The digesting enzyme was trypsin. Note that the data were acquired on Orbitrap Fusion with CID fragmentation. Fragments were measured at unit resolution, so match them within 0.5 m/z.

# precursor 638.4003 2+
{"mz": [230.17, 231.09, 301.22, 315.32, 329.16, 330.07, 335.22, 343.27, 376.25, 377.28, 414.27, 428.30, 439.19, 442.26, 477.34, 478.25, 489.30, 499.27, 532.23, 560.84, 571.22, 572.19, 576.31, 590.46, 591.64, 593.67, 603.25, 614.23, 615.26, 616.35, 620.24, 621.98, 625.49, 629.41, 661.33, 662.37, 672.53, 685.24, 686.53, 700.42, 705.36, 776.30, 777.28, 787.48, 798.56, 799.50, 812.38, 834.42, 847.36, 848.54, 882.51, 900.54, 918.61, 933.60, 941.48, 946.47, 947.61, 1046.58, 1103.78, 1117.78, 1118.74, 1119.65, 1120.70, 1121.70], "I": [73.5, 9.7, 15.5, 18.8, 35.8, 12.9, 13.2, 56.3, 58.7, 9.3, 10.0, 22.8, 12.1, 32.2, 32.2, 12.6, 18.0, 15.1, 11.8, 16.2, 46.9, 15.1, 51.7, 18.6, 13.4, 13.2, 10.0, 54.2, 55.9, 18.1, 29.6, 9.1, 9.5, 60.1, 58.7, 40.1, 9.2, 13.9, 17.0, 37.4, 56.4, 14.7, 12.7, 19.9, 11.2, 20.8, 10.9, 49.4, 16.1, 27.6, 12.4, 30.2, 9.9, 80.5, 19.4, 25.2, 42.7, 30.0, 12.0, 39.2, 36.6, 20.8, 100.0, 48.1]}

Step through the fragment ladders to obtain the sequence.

Given a precursor m/z of 638.4003 and a charge of 2+, the neutral mass equals 1274.786 Da.

y ions in order from the C-terminus, measured from water plus a proton (19.018):
y1 376.25: +357.23 = K(+229.16)
y2 489.30: +113.05 = L/I
y3 590.46: +101.16 = T
y4 705.36: +114.90 = D
y6 933.60: +228.24 = a gap that could be D + L/I, or E + V, or M + P, or N + N
Subtracting the last y ion from MH+: 342.19 = L/I with the terminal +229.16

b-ion ladder, read starting at the N-terminus, from a single proton (1.007):
b1 343.27: +342.26 = L/I with the terminal +229.16
b3 571.22: +227.95 = a gap that could be D + L/I, or E + V, or M + P, or N + N
b4 686.53: +115.31 = D
b5 787.48: +100.95 = T
b6 900.54: +113.06 = L/I
The last b ion falls 357.24 short of MH+ minus water, which corresponds to K(+229.16)

That gives [TMT6plex]-L[gap 227.95]DTLK[TMT6plex]; these steps do not settle the rest. Read L as L or I.

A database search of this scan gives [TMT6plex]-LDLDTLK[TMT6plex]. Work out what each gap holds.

227.95 Da is DL, whose residues add up to 228.111.
Total: 1274.785 Da calculated, 1274.786 Da from the precursor.

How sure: 90%
Ions assigned:
| m/z | ion |
|---|---|
| 376.25 | y1 +K[TMT6plex] |
| 489.30 | y2 +L |
| 590.46 | y3 +T |
| 705.36 | y4 +D |
| 933.60 | y6 +DL |
| 343.27 | b1 +[TMT6plex]-L |
| 571.22 | b3 +DL |
| 686.53 | b4 +D |
| 787.48 | b5 +T |
| 900.54 | b6 +L |
| 882.51 | b6-H2O |
| 315.32 | a1 |
| 629.41 | precursor-H2O++ |
| 377.28 | y1 M+1 |
| 572.19 | b3 M+1 |